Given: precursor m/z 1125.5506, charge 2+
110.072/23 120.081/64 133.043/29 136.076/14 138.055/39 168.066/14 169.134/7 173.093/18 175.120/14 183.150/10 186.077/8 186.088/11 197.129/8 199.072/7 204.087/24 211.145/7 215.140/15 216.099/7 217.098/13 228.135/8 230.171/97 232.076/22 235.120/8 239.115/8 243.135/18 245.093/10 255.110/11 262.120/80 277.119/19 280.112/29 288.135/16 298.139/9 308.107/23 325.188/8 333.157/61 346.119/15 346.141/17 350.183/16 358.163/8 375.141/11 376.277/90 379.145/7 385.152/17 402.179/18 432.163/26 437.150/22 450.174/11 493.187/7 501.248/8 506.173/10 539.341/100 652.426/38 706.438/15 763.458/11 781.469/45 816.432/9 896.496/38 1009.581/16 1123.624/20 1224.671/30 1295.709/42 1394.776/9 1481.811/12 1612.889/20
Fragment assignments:
ion	m/z
y2	539.341
intact tag	230.171
y1	376.277
b2	262.120
F immonium	120.081
b3	333.157
y4	781.469
y9	1295.709
y5	896.496
y3	652.426
y8	1224.671
internal C[Carbamidomethyl]F-CO	280.112
C(cam) immonium	133.043
internal C[Carbamidomethyl]F	308.107
internal AC[Carbamidomethyl]	232.076
internal C[Carbamidomethyl]FE	437.150
y7	1123.624
internal FE	277.119
internal EI	243.135
internal AT	173.093
y6	1009.581
internal EI-CO	215.140
internal NAC[Carbamidomethyl]	346.119
Y immonium	136.076
y11	1481.811
y4-H2O	763.458
internal NA	186.088
b2-NH3	245.093
y10	1394.776
internal IDE	358.163
internal NI	228.135
internal TN	216.099
internal AC[Carbamidomethyl]F	379.145
b4	493.187
Sequence: FNAC[Carbamidomethyl]FESVATNIDEIYK[TMT6plex] (prob. 0.99)
Mods: carbamidomethylation on C4 and a TMT 6/10/11-plex tag on K17
Calculated mass: 2249.0877 Da
Mass error: -0.5 ppm
Matched intensity: 72%
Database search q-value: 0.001
Precursor neutral mass: 2249.087 Da
Order not fixed by the main ion series: F1-N2, F5-E6

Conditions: Material from Homo sapiens was analysed. Digested with trypsin. The instrument used was Q Exactive HF-X. Peaks come from MaxQuant's processed lists, in which most multiply charged fragments are given as 1+.